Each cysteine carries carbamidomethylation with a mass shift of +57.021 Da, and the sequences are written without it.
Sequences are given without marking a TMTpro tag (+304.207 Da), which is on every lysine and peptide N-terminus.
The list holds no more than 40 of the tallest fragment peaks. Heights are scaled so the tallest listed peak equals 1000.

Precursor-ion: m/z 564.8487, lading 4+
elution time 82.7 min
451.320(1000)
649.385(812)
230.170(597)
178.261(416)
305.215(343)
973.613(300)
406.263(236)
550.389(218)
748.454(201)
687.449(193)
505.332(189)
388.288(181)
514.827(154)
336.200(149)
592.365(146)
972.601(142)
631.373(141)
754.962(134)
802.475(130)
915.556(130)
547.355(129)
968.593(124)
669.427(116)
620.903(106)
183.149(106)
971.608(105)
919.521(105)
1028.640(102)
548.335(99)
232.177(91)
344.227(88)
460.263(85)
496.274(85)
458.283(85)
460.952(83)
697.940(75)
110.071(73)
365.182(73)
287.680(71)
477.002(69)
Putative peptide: TVSGVNGPLVILDHVK [good]
Calculated mass: 2255.3498 Da; Bonds covered: 14 of 15
Fragment assignments: 110.071 is immonium H; 305.215 is intact tag; 344.227 is y(3)²⁺; 406.263 is b(1); 451.320 is y(1); 458.283 is y(5)²⁺; 505.332 is b(2); 514.827 is y(6)²⁺; 550.389 is y(2); 592.365 is b(3); 620.903 is y(8)²⁺; 631.373 is b(4)-H2O; 649.385 is b(4); 669.427 is y(9)²⁺; 687.449 is y(3); 697.940 is y(10)²⁺; 748.454 is b(5); 754.962 is y(11)²⁺; 802.475 is y(4); 915.556 is y(5); 919.521 is b(7); 1028.640 is y(6)

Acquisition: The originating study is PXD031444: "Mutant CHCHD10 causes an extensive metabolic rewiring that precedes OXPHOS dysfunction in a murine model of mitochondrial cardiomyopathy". Origin (species): Mus musculus. The sample was digested using trypsin. For these measurements the instrument was Orbitrap Fusion Lumos and fragmentation was done by HCD.